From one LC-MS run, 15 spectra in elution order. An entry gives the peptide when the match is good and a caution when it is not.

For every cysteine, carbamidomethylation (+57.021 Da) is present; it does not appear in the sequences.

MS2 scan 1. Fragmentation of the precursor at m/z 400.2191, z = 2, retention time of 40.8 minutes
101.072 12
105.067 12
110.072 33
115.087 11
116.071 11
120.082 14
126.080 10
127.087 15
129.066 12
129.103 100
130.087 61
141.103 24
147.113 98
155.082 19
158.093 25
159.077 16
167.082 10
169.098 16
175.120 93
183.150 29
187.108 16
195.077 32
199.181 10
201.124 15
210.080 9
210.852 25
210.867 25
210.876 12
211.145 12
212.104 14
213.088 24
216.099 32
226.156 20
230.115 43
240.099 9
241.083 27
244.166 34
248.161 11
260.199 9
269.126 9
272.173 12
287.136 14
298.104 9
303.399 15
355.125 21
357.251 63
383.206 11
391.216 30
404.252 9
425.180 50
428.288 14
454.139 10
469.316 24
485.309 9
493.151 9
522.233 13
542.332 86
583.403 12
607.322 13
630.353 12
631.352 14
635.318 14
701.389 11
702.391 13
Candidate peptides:
1) QEGGAPIK, 0.99
Modified residues: none | Intensity explained: 46% | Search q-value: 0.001 | Observed mass: 798.424 Da | Order not fixed by the main ion series: Q1-E2
Peak assignments:
a1	101.072
y1-H2O	129.103
y1-NH3	130.087
y1	147.113
a2	230.115
b2-H2O	240.099
b2-NH3	241.083
y2	260.199
a3	287.136
b3-NH3	298.104
b4-NH3	355.125
y3	357.251
parent-H2O^2+	391.216
b5-H2O	425.180
y4	428.288
y5	485.309
b6-H2O	522.233
y6	542.332
b7-H2O	635.318

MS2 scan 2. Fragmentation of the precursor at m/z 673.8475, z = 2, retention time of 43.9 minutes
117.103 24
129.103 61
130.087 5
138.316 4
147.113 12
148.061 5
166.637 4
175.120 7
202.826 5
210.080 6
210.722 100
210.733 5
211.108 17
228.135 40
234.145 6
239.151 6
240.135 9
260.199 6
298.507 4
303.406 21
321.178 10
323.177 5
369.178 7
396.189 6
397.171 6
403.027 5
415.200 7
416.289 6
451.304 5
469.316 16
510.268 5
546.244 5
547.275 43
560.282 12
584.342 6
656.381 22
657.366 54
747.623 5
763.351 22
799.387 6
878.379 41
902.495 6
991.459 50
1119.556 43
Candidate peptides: no reliable match
Observed mass: 1345.680 Da

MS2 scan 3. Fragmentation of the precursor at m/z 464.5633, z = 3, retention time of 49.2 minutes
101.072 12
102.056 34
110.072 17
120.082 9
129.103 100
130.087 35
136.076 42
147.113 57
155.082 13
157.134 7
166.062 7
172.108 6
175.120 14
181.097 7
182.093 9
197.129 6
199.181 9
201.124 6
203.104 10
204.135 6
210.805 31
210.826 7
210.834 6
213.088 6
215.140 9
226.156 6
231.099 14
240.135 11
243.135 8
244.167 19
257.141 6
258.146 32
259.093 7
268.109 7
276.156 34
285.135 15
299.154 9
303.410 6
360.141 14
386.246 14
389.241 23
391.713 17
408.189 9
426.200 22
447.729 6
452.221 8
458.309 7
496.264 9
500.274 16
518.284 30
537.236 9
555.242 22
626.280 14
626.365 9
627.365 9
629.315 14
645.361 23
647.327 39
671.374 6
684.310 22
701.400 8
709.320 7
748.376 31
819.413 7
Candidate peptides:
1) QAKDEATEEIEK picked at isotope +1, 0.99
Modified residues: none | Intensity explained: 53% | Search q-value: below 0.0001 | Protein match: V-type proton ATPase subunit G (Vha13, Q9XZH6) | Species: Drosophila melanogaster | Observed mass: 1390.668 Da (M+1 peak) | Order not fixed by the main ion series: Q1-E5
Peak assignments:
a1	101.072
E immonium	102.056
y1-H2O	129.103
y1-NH3	130.087
y1	147.113
a2	172.108
b2-H2O	182.093
y2-H2O	258.146
y2	276.156
internal TEE	360.141
y3	389.241
b4-NH3	426.200
y4-H2O	500.274
y4	518.284
b5-NH3	555.242
b6-NH3	626.280
y5-H2O	629.315
y5	647.327
y6	748.376
y7	819.413

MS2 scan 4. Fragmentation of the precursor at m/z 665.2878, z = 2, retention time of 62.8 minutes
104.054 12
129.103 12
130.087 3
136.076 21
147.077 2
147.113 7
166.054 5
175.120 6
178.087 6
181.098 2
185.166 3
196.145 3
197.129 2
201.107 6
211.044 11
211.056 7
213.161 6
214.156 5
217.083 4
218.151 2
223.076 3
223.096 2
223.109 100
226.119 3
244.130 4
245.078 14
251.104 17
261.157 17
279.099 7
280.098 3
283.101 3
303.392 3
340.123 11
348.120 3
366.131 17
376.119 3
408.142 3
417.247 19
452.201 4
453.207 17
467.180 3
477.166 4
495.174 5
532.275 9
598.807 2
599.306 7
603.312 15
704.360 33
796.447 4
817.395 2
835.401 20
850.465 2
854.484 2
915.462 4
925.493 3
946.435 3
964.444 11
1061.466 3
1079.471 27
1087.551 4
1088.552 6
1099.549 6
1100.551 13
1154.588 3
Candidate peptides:
1) SYDEMTADGVNK, 0.99
Modified residues: none | Intensity explained: 70% | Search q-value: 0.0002 | Protein match: 3-hydroxyisobutyrate dehydrogenase, mitochondrial (Hibadh, Q9V8M5) | Species: Drosophila melanogaster | Observed mass: 1328.561 Da | Order not fixed by the main ion series: S1-Y2, G9-V10
Peak assignments:
M immonium	104.054
y1-H2O	129.103
y1-NH3	130.087
Y immonium	136.076
y1	147.113
internal DE-CO	217.083
a2	223.109
y2-NH3	244.130
internal DE	245.078
b2	251.104
y2	261.157
internal YD	279.099
b3-H2O	348.120
b3	366.131
internal DEM	376.119
internal YDE	408.142
y4	417.247
a4	467.180
b4-H2O	477.166
b4	495.174
y5	532.275
y6	603.312
y7	704.360
y8-H2O	817.395
y8	835.401
y9-H2O	946.435
y9	964.444
y10-H2O	1061.466
y10	1079.471

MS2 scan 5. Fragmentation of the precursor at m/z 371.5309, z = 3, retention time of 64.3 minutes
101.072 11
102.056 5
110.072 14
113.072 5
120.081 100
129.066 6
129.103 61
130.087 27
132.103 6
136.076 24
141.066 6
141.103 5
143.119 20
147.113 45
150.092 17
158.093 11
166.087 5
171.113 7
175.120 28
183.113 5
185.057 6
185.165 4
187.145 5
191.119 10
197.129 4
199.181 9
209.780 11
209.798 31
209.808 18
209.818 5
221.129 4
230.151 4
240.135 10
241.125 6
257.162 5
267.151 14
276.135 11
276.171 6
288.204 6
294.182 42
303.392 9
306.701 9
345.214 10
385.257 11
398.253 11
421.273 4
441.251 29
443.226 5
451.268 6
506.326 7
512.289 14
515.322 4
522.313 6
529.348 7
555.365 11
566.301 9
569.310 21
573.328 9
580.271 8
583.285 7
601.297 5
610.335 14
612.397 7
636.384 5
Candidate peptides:
1) KQEGTGAFFK, 0.99
Modified residues: none | Intensity explained: 48% | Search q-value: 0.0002 | Protein match: ADP,ATP carrier protein (sesB, Q26365) | Species: Drosophila melanogaster | Observed mass: 1111.571 Da | Order not fixed by the main ion series: K1-Q2, E3-G4
Peak assignments:
Q immonium	101.072
E immonium	102.056
F immonium	120.081
y1-H2O	129.103
y1-NH3	130.087
y1	147.113
y3^2+	221.129
b2-NH3	240.135
b2	257.162
internal GAF	276.135
y2-H2O	276.171
y2	294.182
y3	441.251
b4	443.226
y4	512.289
y5	569.310
b6-H2O	583.285
b6	601.297

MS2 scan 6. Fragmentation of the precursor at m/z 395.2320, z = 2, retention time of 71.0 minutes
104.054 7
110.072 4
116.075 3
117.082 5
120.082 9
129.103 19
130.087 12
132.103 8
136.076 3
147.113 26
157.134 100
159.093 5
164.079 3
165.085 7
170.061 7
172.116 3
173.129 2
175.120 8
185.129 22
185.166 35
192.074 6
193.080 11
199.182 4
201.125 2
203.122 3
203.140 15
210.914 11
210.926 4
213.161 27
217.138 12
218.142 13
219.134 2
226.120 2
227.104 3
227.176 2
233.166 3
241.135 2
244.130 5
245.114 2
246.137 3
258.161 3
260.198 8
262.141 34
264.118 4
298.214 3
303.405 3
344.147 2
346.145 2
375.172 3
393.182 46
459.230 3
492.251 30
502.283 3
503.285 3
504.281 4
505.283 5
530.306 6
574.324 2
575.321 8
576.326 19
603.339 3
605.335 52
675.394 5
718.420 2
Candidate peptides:
1) AIIVMDK, 0.99
Modified residues: none | Intensity explained: 65% | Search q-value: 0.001 | Protein match: NADH dehydrogenase [ubiquinone] flavoprotein 1, mitochondrial (ND-51, Q9VMI3) | Species: Drosophila melanogaster | Observed mass: 788.449 Da | Order not fixed by the main ion series: none
Peak assignments:
M immonium	104.054
y1-H2O	129.103
y1-NH3	130.087
y1	147.113
a2	157.134
b2	185.129
internal IV-CO	185.166
internal II-CO	199.182
internal IV	213.161
internal II	227.176
y2-H2O	244.130
y2-NH3	245.114
y2	262.141
b3	298.214
internal VMD	346.145
y3-H2O	375.172
y3	393.182
internal IVMD	459.230
y4	492.251
y5	605.335
y6	718.420

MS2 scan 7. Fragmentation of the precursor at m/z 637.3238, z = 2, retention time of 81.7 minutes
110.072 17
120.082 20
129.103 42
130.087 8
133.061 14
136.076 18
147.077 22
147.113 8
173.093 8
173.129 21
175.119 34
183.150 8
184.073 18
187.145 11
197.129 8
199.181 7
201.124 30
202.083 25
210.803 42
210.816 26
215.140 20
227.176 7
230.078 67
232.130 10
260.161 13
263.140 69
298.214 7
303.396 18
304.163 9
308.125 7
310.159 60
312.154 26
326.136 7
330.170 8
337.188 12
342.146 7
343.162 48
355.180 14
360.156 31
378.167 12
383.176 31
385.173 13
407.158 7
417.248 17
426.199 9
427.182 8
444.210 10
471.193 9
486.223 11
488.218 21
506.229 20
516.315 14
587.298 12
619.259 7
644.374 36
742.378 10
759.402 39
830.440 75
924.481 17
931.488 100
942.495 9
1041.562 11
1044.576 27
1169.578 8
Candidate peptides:
1) NDLTADQVLER, 0.99
Modified residues: none | Intensity explained: 42% | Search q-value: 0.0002 | Observed mass: 1272.633 Da | Order not fixed by the main ion series: N1-D2
Peak assignments:
y1	175.119
a2	202.083
b2	230.078
y2	304.163
internal DLT-H2O	312.154
b3-NH3	326.136
internal DLT	330.170
b3	343.162
y3	417.248
b4-H2O	426.199
b4-NH3	427.182
b4	444.210
y4	516.315
y5	644.374
y6-NH3	742.378
y6	759.402
y7	830.440
y8	931.488
y9	1044.576

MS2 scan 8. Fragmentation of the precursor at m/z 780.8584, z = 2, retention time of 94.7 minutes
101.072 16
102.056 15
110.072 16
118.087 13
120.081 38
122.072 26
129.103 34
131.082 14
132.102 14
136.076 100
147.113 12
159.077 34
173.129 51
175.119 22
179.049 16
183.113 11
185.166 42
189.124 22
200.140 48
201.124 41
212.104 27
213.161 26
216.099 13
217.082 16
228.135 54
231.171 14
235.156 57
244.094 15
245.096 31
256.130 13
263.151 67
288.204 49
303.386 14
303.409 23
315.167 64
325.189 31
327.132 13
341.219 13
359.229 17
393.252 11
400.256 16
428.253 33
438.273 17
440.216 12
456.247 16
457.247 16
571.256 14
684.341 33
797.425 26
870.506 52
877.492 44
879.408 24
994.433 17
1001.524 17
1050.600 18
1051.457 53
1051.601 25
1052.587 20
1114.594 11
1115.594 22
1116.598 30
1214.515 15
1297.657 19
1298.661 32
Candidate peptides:
1) KQCDTFVDGYASAV, 0.85
Modified residues: only the fixed ones | Intensity explained: 17% | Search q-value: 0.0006 | Protein match: BcDNA.GH08312 (Sap-r, Q9Y125) | Species: Drosophila melanogaster | Observed mass: 1559.702 Da | Order not fixed by the main ion series: K1-V7, A11-S12
Peak assignments:
Q immonium	101.072
y1	118.087
F immonium	120.081
Y immonium	136.076
y2	189.124
b7	879.408
b8	994.433
b9	1051.457
b10	1214.515

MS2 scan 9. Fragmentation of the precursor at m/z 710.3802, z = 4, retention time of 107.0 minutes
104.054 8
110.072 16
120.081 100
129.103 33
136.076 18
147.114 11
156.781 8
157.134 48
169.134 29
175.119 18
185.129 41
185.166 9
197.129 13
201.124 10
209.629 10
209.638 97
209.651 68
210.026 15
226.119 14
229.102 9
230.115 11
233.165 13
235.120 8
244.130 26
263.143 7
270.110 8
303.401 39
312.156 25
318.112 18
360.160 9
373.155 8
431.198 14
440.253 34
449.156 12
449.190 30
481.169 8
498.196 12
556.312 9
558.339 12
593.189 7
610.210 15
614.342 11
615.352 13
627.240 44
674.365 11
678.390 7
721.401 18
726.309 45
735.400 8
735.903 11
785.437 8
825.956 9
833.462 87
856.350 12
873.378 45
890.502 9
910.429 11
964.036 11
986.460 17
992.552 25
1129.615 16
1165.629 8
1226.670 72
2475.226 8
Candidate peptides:
1) IAPGDNNEVFIPVDKPHGTIYAQLAR picked at isotope +3, 0.90
Modified residues: none | Intensity explained: 46% | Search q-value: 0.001 | Observed mass: 2837.492 Da (M+3 peak) | Order not fixed by the main ion series: I1-A2, P3-V9, F10-I11, P12-V13, D14-K15, G18-I20, A22-A25
Peak assignments:
H immonium	110.072
F immonium	120.081
Y immonium	136.076
a2	157.134
y1	175.119
b2	185.129
internal APG	226.119
internal PGD	270.110
internal PVD	312.156
internal PVDK	440.253
internal PGDNN	498.196
y5	558.339
internal PGDNNE	627.240
internal PVDKPH	674.365
y6	721.401
y13^2+	735.400
y13^2+ 13C	735.903
y15^2+	833.462
b9	910.429
y9	992.552
y10	1129.615
y11	1226.670

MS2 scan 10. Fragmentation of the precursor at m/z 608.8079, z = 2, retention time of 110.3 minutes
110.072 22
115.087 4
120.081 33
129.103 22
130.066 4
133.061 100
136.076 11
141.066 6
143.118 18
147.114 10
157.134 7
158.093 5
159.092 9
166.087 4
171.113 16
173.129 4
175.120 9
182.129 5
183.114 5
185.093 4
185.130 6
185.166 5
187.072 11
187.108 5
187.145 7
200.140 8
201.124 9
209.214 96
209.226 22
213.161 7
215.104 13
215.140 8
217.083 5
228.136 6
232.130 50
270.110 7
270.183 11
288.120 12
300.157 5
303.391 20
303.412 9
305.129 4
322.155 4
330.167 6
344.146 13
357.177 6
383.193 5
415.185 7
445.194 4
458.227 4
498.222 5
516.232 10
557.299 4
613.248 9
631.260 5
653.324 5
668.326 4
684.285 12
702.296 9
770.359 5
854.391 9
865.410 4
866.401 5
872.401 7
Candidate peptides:
1) ADTLDDAIGIVN, 0.99
Modified residues: none | Intensity explained: 41% | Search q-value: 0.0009 | Observed mass: 1215.601 Da | Order not fixed by the main ion series: A1-D2, L4-D5, I8-G9
Peak assignments:
y1	133.061
b2	187.072
y2-NH3	215.104
y2	232.130
b3-H2O	270.110
internal GIV	270.183
b3	288.120
internal DAI	300.157
internal DTL	330.167
internal LDD	344.146
internal DAIG	357.177
b4-H2O	383.193
internal LDDA	415.185
internal DTLD	445.194
b5-H2O	498.222
b5	516.232
b6-H2O	613.248
b6	631.260
b7-H2O	684.285
b7	702.296
b9-H2O	854.391
b9	872.401

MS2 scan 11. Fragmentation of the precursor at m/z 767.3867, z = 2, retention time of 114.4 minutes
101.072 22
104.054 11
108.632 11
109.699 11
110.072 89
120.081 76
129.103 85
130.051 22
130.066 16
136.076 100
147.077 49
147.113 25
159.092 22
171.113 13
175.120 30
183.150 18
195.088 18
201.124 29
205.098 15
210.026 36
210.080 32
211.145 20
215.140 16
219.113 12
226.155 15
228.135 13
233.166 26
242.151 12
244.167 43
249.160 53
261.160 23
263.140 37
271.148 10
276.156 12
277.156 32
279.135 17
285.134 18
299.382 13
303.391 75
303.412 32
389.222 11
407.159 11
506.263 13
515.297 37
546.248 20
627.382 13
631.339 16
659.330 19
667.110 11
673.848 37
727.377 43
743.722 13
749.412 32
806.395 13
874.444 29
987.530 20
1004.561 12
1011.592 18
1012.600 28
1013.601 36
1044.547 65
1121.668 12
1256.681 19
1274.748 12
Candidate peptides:
1) GFFHGIFPDTAAPR picked at isotope +1, 0.90
Modified residues: none | Intensity explained: 27% | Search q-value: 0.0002 | Protein match: Tyrosine--tRNA ligase, mitochondrial (TyrRS-m, Q9W107) | Species: Drosophila melanogaster | Observed mass: 1532.759 Da (M+1 peak) | Order not fixed by the main ion series: G1-F2, F3-H4, P8-D9, T10-P13
Peak assignments:
H immonium	110.072
F immonium	120.081
y1	175.120
b2	205.098
y5	515.297
b5	546.248
a6	631.339
b6	659.330
y7	727.377
b7	806.395
y8	874.444
y9	987.530
y10	1044.547

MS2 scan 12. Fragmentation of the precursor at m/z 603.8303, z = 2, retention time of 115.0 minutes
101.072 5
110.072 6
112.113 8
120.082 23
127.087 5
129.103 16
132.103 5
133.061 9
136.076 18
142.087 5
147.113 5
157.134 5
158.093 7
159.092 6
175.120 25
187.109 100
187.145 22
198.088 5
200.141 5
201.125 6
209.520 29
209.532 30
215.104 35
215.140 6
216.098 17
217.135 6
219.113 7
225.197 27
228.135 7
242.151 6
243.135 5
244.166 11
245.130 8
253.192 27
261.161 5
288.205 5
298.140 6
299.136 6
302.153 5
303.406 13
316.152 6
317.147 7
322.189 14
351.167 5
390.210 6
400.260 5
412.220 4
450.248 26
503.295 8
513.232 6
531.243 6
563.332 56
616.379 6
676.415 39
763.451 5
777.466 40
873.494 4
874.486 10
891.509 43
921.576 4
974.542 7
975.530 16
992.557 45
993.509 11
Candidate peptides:
1) DVTNTLLQFR, 0.99
Modified residues: none | Intensity explained: 64% | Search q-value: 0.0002 | Protein match: Rhythmically expressed gene 2 protein (Reg-2, Q94915) | Species: Drosophila melanogaster | Observed mass: 1205.646 Da | Order not fixed by the main ion series: D1-V2
Peak assignments:
Q immonium	101.072
F immonium	120.082
y1-NH3	158.093
y1	175.120
a2	187.109
internal TL-CO	187.145
internal TN-H2O	198.088
internal VT	201.125
b2	215.104
internal TL	215.140
internal TN	216.098
internal LQ	242.151
b3-H2O	298.140
internal TNT-H2O	299.136
b3	316.152
internal TNT	317.147
y2	322.189
y3	450.248
b5-H2O	513.232
b5	531.243
y4	563.332
y5	676.415
y6	777.466
y7-H2O	873.494
y7-NH3	874.486
y7	891.509
y8-H2O	974.542
y8-NH3	975.530
y8	992.557

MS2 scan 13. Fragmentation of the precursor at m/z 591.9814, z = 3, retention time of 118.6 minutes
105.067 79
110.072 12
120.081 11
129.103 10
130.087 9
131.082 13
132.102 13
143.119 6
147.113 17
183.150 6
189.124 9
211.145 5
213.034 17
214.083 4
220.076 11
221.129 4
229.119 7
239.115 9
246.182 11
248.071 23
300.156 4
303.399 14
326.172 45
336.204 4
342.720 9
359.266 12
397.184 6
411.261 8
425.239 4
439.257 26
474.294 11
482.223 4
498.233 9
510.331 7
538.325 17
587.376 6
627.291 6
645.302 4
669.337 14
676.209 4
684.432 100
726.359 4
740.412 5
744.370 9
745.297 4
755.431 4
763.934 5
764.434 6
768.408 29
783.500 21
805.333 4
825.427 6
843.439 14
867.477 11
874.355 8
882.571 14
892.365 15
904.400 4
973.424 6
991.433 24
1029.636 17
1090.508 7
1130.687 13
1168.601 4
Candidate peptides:
1) SCGTTHTFVVPLDLVK, 0.99
Modified residues: only the fixed ones | Intensity explained: 61% | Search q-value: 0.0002 | Protein match: Phosphate carrier protein, mitochondrial (Mpcp2, Q9XZE4) | Species: Drosophila melanogaster | Observed mass: 1772.922 Da | Order not fixed by the main ion series: S1-C2, G3-H6
Peak assignments:
H immonium	110.072
F immonium	120.081
y1-H2O	129.103
y1-NH3	130.087
y1	147.113
internal PL-CO	183.150
internal PL	211.145
a2	220.076
internal LD	229.119
internal TH	239.115
y2	246.182
b2	248.071
internal PLD	326.172
y6^2+	342.720
y3	359.266
internal GTTH	397.184
internal VPLD	425.239
internal PLDL	439.257
y4	474.294
internal PLDLV	538.325
y5	587.376
y6	684.432
b7	745.297
y14^2+	763.934
y14^2+ 13C	764.434
y7	783.500
b8-H2O	874.355
y8	882.571
b8	892.365
b9-H2O	973.424
b9	991.433
y9	1029.636
b10	1090.508
y10	1130.687

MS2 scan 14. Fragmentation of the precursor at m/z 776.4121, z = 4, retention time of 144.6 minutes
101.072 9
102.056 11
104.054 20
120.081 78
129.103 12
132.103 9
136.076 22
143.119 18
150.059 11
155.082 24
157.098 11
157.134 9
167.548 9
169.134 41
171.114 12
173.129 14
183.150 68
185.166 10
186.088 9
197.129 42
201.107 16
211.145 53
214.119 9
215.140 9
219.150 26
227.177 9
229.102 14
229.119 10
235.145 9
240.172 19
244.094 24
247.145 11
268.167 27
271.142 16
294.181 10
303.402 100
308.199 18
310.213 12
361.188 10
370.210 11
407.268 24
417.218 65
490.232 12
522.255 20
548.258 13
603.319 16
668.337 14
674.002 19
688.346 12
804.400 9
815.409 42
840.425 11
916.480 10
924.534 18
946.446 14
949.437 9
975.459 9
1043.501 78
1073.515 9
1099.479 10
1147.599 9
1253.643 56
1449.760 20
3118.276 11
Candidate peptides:
1) FVNEIDAGQVGVNVPIPVPLPMFSFTGTR picked at isotope +1, 0.85
Modified residues: none | Intensity explained: 41% | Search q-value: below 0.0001 | Observed mass: 3101.619 Da (M+1 peak) | Order not fixed by the main ion series: F1-V2, D6-I16, P17-V18, P19-L20, S24-R29
Peak assignments:
Q immonium	101.072
E immonium	102.056
M immonium	104.054
F immonium	120.081
a2	219.150
internal DAG	244.094
b2	247.145
internal GVN	271.142
internal PVP	294.181
internal PIP	308.199
internal VPI	310.213
b3	361.188
internal VGVN	370.210
internal VPIP	407.268
b4	490.232
y9^2+	522.255
b5	603.319
y6	668.337
y7	815.409
y8	946.446
y9	1043.501
y11	1253.643
y13	1449.760

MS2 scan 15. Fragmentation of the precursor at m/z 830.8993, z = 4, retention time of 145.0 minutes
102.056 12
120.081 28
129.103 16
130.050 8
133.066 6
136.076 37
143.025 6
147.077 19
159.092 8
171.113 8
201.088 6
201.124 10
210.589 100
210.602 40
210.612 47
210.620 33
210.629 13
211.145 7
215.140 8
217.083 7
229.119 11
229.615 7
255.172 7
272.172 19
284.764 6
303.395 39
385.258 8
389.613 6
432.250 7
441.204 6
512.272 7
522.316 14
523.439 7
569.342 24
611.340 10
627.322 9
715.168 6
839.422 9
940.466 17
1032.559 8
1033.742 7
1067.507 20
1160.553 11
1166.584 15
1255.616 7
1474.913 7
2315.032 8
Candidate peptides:
1) KSLIDMYSEVLDELSGYDTGYTMADHLPR picked at isotope +1, 0.90
Modified residues: none | Intensity explained: 23% | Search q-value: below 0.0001 | Observed mass: 3319.568 Da (M+1 peak) | Order not fixed by the main ion series: K1-E9, L11-T19, G20-Y21, M23-D25, P28-R29
Peak assignments:
E immonium	102.056
Y immonium	136.076
y2	272.172
y3	385.258
y4	522.316
y7	839.422
y8	940.466
b9	1067.507
y10	1160.553
b10	1166.584

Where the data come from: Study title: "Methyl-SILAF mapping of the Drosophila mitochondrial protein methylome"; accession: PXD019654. The material is from Drosophila melanogaster. The sample was digested using trypsin. These are HCD spectra.